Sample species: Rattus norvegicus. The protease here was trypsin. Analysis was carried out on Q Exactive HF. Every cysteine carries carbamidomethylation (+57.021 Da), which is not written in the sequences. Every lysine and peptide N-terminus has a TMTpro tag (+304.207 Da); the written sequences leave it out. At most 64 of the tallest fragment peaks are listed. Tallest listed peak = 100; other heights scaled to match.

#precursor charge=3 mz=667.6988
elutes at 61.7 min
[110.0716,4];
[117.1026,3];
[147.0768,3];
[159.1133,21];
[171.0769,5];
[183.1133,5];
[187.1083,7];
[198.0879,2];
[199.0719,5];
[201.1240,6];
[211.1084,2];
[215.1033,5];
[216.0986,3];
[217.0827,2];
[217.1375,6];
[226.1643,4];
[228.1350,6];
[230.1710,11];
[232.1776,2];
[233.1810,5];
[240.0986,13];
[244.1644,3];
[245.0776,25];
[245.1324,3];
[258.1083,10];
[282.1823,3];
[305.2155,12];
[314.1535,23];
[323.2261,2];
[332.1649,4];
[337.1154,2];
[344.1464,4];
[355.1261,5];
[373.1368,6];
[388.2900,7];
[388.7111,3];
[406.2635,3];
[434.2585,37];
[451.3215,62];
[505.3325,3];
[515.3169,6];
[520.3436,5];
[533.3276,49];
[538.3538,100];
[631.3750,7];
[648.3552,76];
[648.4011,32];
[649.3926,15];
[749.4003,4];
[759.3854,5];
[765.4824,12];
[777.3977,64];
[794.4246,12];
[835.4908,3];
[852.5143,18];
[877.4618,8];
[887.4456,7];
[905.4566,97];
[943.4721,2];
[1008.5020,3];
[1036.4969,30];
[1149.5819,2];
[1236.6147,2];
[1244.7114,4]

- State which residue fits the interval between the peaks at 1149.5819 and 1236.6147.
  The observed gap, 87.0328, agrees with the residue mass of serine (S), 87.0320.

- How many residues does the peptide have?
  Peptide length = 12 residues.

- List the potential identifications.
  {"EVDEQMLSVQSK": 0.99}

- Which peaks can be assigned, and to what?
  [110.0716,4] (?);
[117.1026,3] (?);
[147.0768,3] (?);
[159.1133,21] (SV-CO internal);
[171.0769,5] (?);
[183.1133,5] (LS-H2O internal);
[187.1083,7] (SV internal);
[198.0879,2] (QS-H2O internal);
[199.0719,5] (?);
[201.1240,6] (LS internal);
[211.1084,2] (?);
[215.1033,5] (VD internal);
[216.0986,3] (QS internal);
[217.0827,2] (DE-CO internal);
[217.1375,6] (ML-CO internal);
[226.1643,4] (y1^2+);
[228.1350,6] (VQ internal);
[230.1710,11] (?);
[232.1776,2] (?);
[233.1810,5] (?);
[240.0986,13] (EQ-H2O internal);
[244.1644,3] (?);
[245.0776,25] (DE internal);
[245.1324,3] (ML internal);
[258.1083,10] (EQ internal);
[282.1823,3] (?);
[305.2155,12] (cleaved tag);
[314.1535,23] (MLS-H2O internal);
[323.2261,2] (?);
[332.1649,4] (MLS internal);
[337.1154,2] (?);
[344.1464,4] (VDE internal);
[355.1261,5] (DEQ-H2O internal);
[373.1368,6] (DEQ internal);
[388.2900,7] (?);
[388.7111,3] (?);
[406.2635,3] (a1);
[434.2585,37] (b1);
[451.3215,62] (y1);
[505.3325,3] (a2);
[515.3169,6] (b2-H2O);
[520.3436,5] (y2-H2O);
[533.3276,49] (b2);
[538.3538,100] (y2);
[631.3750,7] (?);
[648.3552,76] (b3);
[648.4011,32] (y3-H2O);
[649.3926,15] (y3-NH3);
[749.4003,4] (a4);
[759.3854,5] (b4-H2O);
[765.4824,12] (y4);
[777.3977,64] (b4);
[794.4246,12] (?);
[835.4908,3] (y5-NH3);
[852.5143,18] (y5);
[877.4618,8] (a5);
[887.4456,7] (b5-H2O);
[905.4566,97] (b5);
[943.4721,2] (?);
[1008.5020,3] (a6);
[1036.4969,30] (b6);
[1149.5819,2] (b7);
[1236.6147,2] (b8);
[1244.7114,4] (?)